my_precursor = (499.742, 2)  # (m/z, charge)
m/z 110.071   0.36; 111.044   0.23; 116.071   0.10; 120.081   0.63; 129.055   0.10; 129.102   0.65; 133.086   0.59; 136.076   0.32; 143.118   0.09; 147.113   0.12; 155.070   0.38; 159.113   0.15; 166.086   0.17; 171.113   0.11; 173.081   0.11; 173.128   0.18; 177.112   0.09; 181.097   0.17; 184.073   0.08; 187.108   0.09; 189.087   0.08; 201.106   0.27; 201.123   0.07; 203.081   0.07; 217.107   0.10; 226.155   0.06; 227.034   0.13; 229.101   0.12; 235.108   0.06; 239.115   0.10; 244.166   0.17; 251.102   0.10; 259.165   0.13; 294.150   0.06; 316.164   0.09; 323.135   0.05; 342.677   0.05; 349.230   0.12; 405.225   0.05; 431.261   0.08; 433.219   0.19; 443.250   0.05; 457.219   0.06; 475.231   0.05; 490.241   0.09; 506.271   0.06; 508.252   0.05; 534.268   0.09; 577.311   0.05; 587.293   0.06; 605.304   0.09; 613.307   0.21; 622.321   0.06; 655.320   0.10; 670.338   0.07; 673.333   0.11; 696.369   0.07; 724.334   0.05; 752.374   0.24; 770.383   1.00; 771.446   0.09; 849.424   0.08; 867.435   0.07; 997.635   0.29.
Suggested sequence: MPPPTHTAF
Probability correct: 99%
Modified residues: none
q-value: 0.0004
Protein match: Serine/threonine-protein kinase MRCK alpha (CDC42BPA, Q5VT25)
Residues: 384-392
Neutral mass: 997.469 Da
Order not shown by the fragments: P4-T5, H6-A8
Assigned peaks:
imm(H)	110.071
imm(F)	120.081
y1	166.086
a2	201.106
b2	229.101
int PPTH	433.219
y4-H2O	457.219
y4	475.231
int PTHTA	508.252
int PPTHT	534.268
int PPTHTA	605.304
y6-H2O	655.320
y6	673.333
y7-H2O	752.374
y7	770.383
y8-H2O	849.424
y8	867.435

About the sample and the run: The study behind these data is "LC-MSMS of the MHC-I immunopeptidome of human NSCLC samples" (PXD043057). Organism: Homo sapiens. Sample details: material: lung tumor tissue; clinical group: non-small cell lung carcinoma; extract: MHC class I immunoprecipitation (W6/32), eluted peptides. The peptides were not produced by a protease digestion step. The instrument in this experiment was orbitrap.